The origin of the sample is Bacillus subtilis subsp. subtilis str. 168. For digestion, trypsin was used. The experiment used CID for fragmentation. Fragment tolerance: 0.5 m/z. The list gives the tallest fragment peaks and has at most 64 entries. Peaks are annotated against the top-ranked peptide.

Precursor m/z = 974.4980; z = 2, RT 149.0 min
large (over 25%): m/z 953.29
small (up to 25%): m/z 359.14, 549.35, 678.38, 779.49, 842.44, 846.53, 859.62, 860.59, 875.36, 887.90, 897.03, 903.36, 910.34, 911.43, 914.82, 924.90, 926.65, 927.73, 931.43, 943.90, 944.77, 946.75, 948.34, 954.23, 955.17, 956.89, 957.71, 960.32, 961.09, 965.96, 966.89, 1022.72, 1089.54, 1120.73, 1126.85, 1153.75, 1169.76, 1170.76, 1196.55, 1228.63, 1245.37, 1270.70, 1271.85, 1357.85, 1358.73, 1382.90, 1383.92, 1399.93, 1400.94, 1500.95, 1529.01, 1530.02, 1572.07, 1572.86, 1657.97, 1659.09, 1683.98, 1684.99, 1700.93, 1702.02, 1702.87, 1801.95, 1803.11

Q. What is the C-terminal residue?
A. It is lysine (K).

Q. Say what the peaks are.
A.
ion	m/z
y5	549.35
y6 +E	678.38
y7 +T	779.49
y8 +F	926.65
y9 +Y	1089.54
y11 +LR	1358.73
y13 +GI	1529.01
y14^2 +Y	846.53
b8	859.62
b9 +Y	1022.72
b10 +F	1169.76
b11 +T	1270.70
b12 +E	1399.93
b13 +T	1500.95
b14 +A	1572.07
b15 +E	1700.93
b16 +T	1801.95
y10-NH3	1228.63
b12-NH3	1382.90
b15-NH3	1683.98
prec-H2O^2	965.96
b8 isotope	860.59
b10 isotope	1170.76
b11 isotope	1271.85
b12-NH3 isotope	1383.92
b12 isotope	1400.94
y13 isotope	1530.02
b15-NH3 isotope	1684.99
b15 isotope	1702.02
b16 isotope	1803.11

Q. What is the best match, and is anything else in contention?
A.
#1 [+43.0058]-GVGYGILRYFTETAETK (probable)

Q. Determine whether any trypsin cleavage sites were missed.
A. Total missed: 1 (after R8).

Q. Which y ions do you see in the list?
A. y5, y6, y7, y8, y9, y11, y13 and y14.